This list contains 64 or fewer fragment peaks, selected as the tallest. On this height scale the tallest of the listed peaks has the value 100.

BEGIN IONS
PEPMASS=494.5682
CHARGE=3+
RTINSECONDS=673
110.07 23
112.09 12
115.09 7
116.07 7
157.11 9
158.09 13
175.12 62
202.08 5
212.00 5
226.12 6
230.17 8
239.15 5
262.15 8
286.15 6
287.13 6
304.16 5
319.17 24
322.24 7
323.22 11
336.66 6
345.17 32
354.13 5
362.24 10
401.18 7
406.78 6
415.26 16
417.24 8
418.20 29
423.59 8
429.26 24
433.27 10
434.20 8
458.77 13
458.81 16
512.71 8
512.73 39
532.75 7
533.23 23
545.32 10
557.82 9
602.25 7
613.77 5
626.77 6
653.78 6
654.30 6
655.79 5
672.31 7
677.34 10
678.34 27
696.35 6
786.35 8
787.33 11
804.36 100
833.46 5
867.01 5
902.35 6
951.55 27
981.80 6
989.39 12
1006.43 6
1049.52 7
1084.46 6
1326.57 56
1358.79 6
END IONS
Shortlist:
  [TMTpro]-GNSDDRDNER (secure)
Elemental formula: C50[13C]7H93N19[15N]2O25; Theoretical neutral mass: 1480.6827 Da; Mass error: +0.0 ppm; Bond coverage: 7 of 9; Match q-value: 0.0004; Protein: Paternally-expressed gene 3 protein (Peg3, Q3URU2); Organism: Mus musculus; Order taken from the database: N2-D4
Fragment annotation: 175.12 y1, 304.16 y2, 418.20 y3, 533.23 y4, 345.17 y5²⁺, 804.36 y6, 362.24 b1, 678.34 b4, 532.75 b7²⁺, 654.30 b9²⁺, 157.11 y1-H2O, 158.09 y1-NH3, 286.15 y2-H2O, 287.13 y2-NH3, 401.18 y3-NH3, 672.31 y5-NH3, 336.66 y5-NH3²⁺, 786.35 y6-H2O, 787.33 y6-NH3, 902.35 y7-NH3, 989.39 y8-NH3, 202.08 int NS, 112.09 immonium R-NH3

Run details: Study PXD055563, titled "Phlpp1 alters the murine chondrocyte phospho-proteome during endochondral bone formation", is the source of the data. The origin of the sample is Mus musculus. Experimental condition: material: chondrocytes; extract: total protein (unenriched); fraction: 04. Proteins were subjected to digestion with trypsin. The mass spectrometer used for acquisition was Orbitrap Fusion Lumos.